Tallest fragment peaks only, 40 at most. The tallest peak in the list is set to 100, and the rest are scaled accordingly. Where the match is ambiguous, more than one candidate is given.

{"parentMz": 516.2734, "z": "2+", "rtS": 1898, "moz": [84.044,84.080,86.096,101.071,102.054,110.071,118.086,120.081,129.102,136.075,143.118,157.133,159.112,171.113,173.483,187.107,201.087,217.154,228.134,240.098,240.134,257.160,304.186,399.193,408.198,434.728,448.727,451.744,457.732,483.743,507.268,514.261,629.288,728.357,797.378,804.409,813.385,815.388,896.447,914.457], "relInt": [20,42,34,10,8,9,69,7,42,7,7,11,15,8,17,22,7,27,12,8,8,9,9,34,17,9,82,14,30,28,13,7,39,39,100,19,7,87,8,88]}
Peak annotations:
  84.044 imm E-18
  84.080 imm K-17
  101.071 imm Q
  102.054 imm E
  118.086 y1
  159.112 internal VS-28
  187.107 internal VS
  217.154 y2
  240.134 b2-17
  257.160 b2
  304.186 y3
  399.193 b7-18(2+)
  408.198 b7(2+)
  448.727 b8-18(2+)
  457.732 b8(2+)
  507.268 parent-18(2+)
  514.261 b4
  629.288 b5
  728.357 b6
  797.378 b7-18
  815.388 b7
  896.447 b8-18
  914.457 b8
Interpretation: KQQEDVSVV
Confidence: 99%
Calculated monoisotopic mass: 1030.5295 Da
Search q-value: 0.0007
Protein: Bridge-like lipid transfer protein family member 2 (BLTP2, Q14667)
Location: 1898-1906
Organism: Homo sapiens
Order taken from the database: K1-Q2, Q3-E4

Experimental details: The analysed material came from Homo sapiens. Experimental condition: run type: fraction series; strain: SK-N-MC expressing HLA-A*02:01; material: cells; health: Ewing sarcoma; treatment: interferon gamma; dose: 100 IU/mL; time: 24 h; extract: HLA class I peptides (bb7.2 immunoprecipitation); fraction: 1. The workflow contained no protease digestion step. Fragmentation was carried out by HCD, with Orbitrap Fusion as the instrument.